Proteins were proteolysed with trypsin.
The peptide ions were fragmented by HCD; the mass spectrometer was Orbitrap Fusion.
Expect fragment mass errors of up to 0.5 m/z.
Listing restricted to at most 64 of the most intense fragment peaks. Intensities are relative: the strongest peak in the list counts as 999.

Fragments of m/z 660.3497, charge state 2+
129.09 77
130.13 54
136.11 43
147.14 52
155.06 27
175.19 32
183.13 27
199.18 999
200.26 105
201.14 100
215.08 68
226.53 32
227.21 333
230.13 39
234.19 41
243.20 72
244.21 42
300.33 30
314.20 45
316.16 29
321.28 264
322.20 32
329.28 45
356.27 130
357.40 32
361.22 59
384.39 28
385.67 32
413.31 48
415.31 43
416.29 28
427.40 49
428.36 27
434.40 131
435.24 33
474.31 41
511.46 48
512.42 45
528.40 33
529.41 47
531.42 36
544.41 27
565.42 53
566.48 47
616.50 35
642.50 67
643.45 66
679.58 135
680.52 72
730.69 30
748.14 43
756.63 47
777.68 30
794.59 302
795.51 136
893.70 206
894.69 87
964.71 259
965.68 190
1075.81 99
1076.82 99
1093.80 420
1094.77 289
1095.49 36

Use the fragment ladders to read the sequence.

The precursor at m/z 660.3497, charge 2+, has a neutral mass of 1318.685 Da.

Stepping through the y ions from the C-terminus, beginning from water plus a proton (19.018):
y1 147.14: +128.12 = K/Q
y2 234.19: +87.05 = S
y3 321.28: +87.09 = S
y4 434.40: +113.12 = L/I
y5 565.42: +131.02 = M
y6 679.58: +114.16 = N
y7 794.59: +115.01 = D
y8 893.70: +99.11 = V
y9 964.71: +71.01 = A
y10 1093.80: +129.09 = E
Intact peptide (MH+) less the final y ion: 225.89 = possibly E + P, or L/I + L/I (order not shown)

b ladder, read from the N-terminal end, beginning with a proton (1.007):
b2 227.21: +226.20 = possibly E + P, or L/I + L/I (order not shown)
b3 356.27: +129.06 = E
b4 427.40: +71.13 = A

Reading, N- to C-terminus: <gap 226.20>EAVDNMLSS(K/Q) (unresolved stretches are given as masses). Mass does not tell L from I, so L stands for either.

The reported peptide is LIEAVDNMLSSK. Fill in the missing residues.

LI accounts for the 226.20 gap (calc. 226.168).
Total: 1318.680 Da calculated, 1318.685 Da from the precursor.

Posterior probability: 99%
Annotated peaks:
147.14  y1 +K
234.19  y2 +S
321.28  y3 +S
434.40  y4 +L
565.42  y5 +M
679.58  y6 +N
794.59  y7 +D
893.70  y8 +V
964.71  y9 +A
1093.80  y10 +E
227.21  b2 +LI
356.27  b3 +E
427.40  b4 +A
1075.81  y10-H2O
199.18  a2
357.40  b3+i
435.24  y4+i
680.52  y6+i
795.51  y7+i
894.69  y8+i
965.68  y9+i
1094.77  y10+i